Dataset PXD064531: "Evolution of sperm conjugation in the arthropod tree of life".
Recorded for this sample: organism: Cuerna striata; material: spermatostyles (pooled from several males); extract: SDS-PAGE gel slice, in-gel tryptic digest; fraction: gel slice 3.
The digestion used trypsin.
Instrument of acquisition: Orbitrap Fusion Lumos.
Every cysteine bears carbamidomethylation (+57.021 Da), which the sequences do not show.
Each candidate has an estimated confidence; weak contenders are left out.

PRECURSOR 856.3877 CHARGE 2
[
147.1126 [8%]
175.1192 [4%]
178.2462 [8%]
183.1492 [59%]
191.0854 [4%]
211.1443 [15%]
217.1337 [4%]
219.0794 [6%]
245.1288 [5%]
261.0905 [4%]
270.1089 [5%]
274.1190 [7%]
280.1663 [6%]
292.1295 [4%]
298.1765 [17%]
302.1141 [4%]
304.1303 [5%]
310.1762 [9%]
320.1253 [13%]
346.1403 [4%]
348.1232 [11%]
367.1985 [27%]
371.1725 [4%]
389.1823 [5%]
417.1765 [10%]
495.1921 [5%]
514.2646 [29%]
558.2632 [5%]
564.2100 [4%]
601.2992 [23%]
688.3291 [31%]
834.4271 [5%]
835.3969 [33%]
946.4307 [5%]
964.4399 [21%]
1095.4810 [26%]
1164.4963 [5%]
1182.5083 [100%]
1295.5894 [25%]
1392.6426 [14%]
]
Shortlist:
* GDFPISMEFSSFGYK (confident, 99%)
Calculated mass: 1710.7600 Da; Intensity explained: 91%; Bonds covered: 12 of 14; From protein: Parkin coregulated gene protein homolog (g.27822, A0A1B6G4I2); Stretches of unproven order: G1-F3
Peaks accounted for:
  147.1126 y1
  183.1492 int PI-CO
  191.0854 int SM-CO
  211.1443 int PI
  217.1337 int FP-CO
  219.0794 int SM
  245.1288 int FP
  261.0905 int ME
  280.1663 int PIS-H2O
  292.1295 a3
  298.1765 int PIS
  302.1141 b3-H2O
  310.1762 y2
  320.1253 b3
  348.1232 int SME
  367.1985 y3
  389.1823 a4
  417.1765 b4
  495.1921 int SMEF
  514.2646 y4
  601.2992 y5
  688.3291 y6
  835.3969 y7
  946.4307 y8-H2O
  964.4399 y8
  1095.4810 y9
  1164.4963 y10-H2O
  1182.5083 y10
  1295.5894 y11
  1392.6426 y12